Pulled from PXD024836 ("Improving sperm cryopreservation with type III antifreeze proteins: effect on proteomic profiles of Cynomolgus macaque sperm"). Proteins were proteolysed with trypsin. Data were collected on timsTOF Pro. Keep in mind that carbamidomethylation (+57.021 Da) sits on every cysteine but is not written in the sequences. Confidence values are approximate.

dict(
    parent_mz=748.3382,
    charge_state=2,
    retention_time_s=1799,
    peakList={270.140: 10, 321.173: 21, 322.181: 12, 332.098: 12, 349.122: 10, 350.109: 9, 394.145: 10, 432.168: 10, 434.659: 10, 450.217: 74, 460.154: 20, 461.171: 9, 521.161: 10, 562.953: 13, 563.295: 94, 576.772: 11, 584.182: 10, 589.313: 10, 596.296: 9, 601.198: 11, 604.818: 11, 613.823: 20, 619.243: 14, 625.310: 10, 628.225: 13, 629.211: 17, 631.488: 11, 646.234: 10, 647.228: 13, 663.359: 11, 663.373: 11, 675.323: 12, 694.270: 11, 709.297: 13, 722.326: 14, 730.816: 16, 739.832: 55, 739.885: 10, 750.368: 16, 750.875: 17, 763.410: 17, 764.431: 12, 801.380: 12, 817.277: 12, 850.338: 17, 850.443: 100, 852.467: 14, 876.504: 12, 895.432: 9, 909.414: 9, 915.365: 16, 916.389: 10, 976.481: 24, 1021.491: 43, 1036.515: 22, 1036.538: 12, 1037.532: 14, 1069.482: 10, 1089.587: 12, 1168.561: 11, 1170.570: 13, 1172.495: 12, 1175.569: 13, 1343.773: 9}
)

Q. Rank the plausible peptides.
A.
1. CGNQWSTVLESSK (almost certain)

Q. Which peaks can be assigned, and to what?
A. y3 = 321.173; b3 = 332.098; y4 = 450.217; b4 = 460.154; y5 = 563.295; b5-H2O = 628.225; b5-NH3 = 629.211; b5 = 646.234; prec-NH3(2+) = 739.832; y7 = 763.410; b7-NH3 = 817.277; y8 = 850.443; b8-H2O = 915.365; y9 = 1036.515

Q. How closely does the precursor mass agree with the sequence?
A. The computed m/z is 748.3459; the error is therefore -10.3 ppm.

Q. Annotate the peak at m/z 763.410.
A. Peak m/z 763.410 -> y7: the last 7 residues (TVLESSK), charge 1+.